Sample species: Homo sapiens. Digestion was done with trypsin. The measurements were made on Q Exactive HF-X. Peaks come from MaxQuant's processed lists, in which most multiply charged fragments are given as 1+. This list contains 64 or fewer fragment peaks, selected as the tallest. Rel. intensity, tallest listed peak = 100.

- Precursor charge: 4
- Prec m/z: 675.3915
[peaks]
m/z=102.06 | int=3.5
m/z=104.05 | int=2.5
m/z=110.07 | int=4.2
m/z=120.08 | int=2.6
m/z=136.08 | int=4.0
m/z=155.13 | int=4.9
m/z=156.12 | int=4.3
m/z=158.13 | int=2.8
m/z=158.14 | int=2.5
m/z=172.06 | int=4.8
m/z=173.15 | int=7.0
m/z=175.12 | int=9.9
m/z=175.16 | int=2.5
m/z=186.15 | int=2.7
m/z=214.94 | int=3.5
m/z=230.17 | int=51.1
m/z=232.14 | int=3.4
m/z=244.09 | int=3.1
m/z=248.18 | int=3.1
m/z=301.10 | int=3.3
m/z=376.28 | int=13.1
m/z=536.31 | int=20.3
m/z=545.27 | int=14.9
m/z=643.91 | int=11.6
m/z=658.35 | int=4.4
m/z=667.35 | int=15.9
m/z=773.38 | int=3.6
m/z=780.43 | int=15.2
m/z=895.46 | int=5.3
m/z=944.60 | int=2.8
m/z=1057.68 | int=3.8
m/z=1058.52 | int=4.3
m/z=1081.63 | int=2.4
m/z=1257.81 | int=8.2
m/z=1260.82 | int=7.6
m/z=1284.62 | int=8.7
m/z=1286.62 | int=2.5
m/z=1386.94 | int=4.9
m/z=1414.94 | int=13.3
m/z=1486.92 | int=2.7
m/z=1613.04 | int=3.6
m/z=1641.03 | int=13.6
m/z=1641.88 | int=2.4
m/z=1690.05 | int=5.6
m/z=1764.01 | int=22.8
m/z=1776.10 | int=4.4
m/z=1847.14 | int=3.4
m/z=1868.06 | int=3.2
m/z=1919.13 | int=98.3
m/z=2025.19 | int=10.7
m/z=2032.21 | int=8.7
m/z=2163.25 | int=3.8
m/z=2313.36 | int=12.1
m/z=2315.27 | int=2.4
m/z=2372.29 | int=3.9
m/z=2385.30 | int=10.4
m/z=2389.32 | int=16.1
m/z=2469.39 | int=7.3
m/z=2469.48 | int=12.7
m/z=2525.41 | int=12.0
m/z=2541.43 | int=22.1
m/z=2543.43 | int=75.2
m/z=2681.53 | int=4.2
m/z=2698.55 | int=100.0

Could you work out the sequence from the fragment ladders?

Precursor (4+) at m/z 675.3915: neutral mass 2697.537 Da.

y series, read from the C-terminus, starting from water plus a proton (19.018):
y1 376.28: +357.26 = K(+229.16)
y2 536.31: +160.03 = C(+57.02)
y3 667.35: +131.04 = M
y4 780.43: +113.08 = L/I
y5 895.46: +115.03 = D
y6 1058.52: +163.06 = Y
y8 1284.62: +226.10 = a gap (could be E + P, in either order)
y9 1641.88: +357.26 = K(+229.16)
y? 2469.48: +827.60 = a stretch of undetermined residues
From the last y ion to the intact peptide (MH+): 229.06 = a gap (could be D + N, in either order)

b ladder as read from the N-terminus, with a proton (1.007) as the base:
b? 944.60: +943.59 = a stretch of undetermined residues
b? 1057.68: +113.08 = L/I
b? 1414.94: +357.26 = K(+229.16)
b? 1641.03: +226.09 = a gap (could be E + P, in either order)
b? 1919.13: +278.10 = a gap (could be D + Y, or F + M, in either order)
b? 2032.21: +113.08 = L/I
b? 2163.25: +131.04 = M
How far from the last b ion to MH+ minus water? 517.28 = a gap (could be C(+57.02) + K(+229.16), in either order)

b 944.60 plus y 2469.48 differs from the neutral mass plus two protons by 714.53 = a gap consistent with K(+229.16) + K(+229.16)

That gives [229.06][714.53]LK(tmt)[226.09]YDLMC(cam)K(tmt); these steps do not settle the rest. L = Leu or Ile.

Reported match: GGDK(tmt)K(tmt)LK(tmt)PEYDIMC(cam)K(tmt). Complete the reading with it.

229.06: GGD, 229.070 by calculation
714.53: K(tmt)K(tmt), 714.516 by calculation
226.09: PE, 226.095 by calculation
The whole peptide comes to 2697.537 Da, against 2697.537 measured.

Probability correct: 99%
Annotation: 376.28 y1; 536.31 y2; 667.35 y3; 780.43 y4; 895.46 y5; 1058.52 y6; 1284.62 y8; 1641.88 y9; 2469.48 y12; 944.60 b5; 1057.68 b6; 1414.94 b7; 1641.03 b9; 1919.13 b11; 2032.21 b12; 2163.25 b13; 1386.94 a7; 1613.04 a9; 2698.55 prec; 102.06 immonium E; 104.05 immonium M; 136.08 immonium Y; 230.17 cleaved tag